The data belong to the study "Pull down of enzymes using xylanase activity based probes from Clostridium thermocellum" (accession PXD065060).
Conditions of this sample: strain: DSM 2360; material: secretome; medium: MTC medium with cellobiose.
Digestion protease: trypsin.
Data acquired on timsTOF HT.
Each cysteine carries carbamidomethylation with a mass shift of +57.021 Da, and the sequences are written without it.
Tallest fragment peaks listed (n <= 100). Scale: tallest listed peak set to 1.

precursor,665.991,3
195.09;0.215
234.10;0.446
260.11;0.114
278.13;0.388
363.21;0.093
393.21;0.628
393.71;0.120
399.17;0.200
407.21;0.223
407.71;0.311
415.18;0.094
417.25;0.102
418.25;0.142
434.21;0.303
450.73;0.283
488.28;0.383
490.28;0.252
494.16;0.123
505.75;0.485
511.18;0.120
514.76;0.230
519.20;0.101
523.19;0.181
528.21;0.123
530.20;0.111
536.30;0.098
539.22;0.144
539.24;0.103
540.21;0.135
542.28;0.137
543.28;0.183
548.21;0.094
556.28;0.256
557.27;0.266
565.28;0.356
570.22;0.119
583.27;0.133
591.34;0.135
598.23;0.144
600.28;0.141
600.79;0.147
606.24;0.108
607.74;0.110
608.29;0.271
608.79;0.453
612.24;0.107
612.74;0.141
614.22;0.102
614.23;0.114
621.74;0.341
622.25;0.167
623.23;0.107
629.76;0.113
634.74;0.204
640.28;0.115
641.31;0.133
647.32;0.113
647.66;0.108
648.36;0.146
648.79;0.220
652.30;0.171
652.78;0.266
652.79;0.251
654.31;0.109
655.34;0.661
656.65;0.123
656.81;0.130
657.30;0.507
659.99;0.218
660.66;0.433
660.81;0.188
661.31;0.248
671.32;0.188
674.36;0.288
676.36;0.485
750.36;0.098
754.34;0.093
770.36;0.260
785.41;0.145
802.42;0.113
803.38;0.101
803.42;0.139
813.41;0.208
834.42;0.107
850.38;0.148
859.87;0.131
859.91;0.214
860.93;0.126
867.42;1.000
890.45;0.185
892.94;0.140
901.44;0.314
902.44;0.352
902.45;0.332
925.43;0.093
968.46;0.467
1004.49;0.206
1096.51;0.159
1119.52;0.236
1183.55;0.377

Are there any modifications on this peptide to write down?
Yes, it has dehydration on T3.

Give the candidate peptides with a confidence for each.
#1 GHT(-18.01)LVWHSQTPDWFFR	high

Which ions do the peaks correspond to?
- y4, 655.34
- y5, 770.36
- y6, 867.42
- y6 2+, 434.21
- y7, 968.46
- y8, 1096.51
- y9, 1183.55
- y10 2+, 660.81
- y12 2+, 803.38
- y13 2+, 859.91
- y14 2+, 901.44
- b2, 195.09
- b3, 278.13
- b5, 490.28
- b6, 676.36
- b7, 813.41
- b7 2+, 407.21
- b8 2+, 450.73
- b9 2+, 514.76
- b10 2+, 565.28
- b12 2+, 671.32
- y6-NH3, 850.38
- y9-H2O 2+, 583.27
- y10-NH3 2+, 652.30
- y14-NH3 2+, 892.94
- b3-H2O, 260.11
- b9-H2O 2+, 505.75
- b10-H2O 2+, 556.28
- a6, 648.36
- prec-H2O 3+, 659.99
- int PDW, 399.17
- int LVWH, 536.30
- int WHSQ, 539.24
- y10 2+ isotope, 661.31

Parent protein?
Beta-xylanase (Cthe_1838, A3DGI0), residues 288 to 303.

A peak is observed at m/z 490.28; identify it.
The peak at m/z 490.28 is the ion b5, which here means the first 5 residues (GHTLV), charge 1+.